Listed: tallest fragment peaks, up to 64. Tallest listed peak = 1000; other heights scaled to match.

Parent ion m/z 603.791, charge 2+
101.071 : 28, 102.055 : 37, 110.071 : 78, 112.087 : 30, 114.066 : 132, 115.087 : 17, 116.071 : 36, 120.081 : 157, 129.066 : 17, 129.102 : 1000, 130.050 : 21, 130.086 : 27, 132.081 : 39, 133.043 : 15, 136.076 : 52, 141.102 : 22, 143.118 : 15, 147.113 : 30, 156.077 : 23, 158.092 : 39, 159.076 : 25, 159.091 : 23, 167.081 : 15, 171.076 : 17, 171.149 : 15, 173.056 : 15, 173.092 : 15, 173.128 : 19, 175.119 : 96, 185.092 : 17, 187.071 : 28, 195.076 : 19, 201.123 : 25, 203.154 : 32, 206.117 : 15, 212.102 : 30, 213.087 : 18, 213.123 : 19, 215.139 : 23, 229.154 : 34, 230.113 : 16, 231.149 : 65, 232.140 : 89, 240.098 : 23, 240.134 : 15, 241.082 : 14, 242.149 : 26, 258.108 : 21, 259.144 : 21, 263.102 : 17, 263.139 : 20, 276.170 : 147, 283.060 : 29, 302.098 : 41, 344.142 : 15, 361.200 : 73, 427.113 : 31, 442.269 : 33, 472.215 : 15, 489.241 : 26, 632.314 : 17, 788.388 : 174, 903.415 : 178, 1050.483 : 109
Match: [Carbamidomethyl]-VFDGELQEGR, 0.90
Modifications: carbamidomethylation on the N-terminus
Calculated monoisotopic mass: 1205.5677 Da
Share of listed intensity explained: 66%
Bonds covered: 6 of 9
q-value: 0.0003
Observed mass: 1205.567 Da
Stretches of unproven order: G4-L6, Q7-E8
Interpreted peaks: 175.12 y1, 232.14 y2, 489.24 y4, 788.39 y7, 903.42 y8, 1050.48 y9, 158.09 y1-NH3, 472.22 y4-NH3, 129.10 a1, 276.17 a2, 159.08 int. GE-CO, 173.06 int. DG, 187.07 int. GE, 230.11 int. QE-CO, 240.10 int. QE-H2O, 242.15 int. LQ, 258.11 int. QE, 263.10 int. FD, 302.10 int. DGE, 101.07 Imm-Q, 102.06 Imm-E, 112.09 Imm-R-NH3, 120.08 Imm-F

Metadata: Proteolysis: trypsin.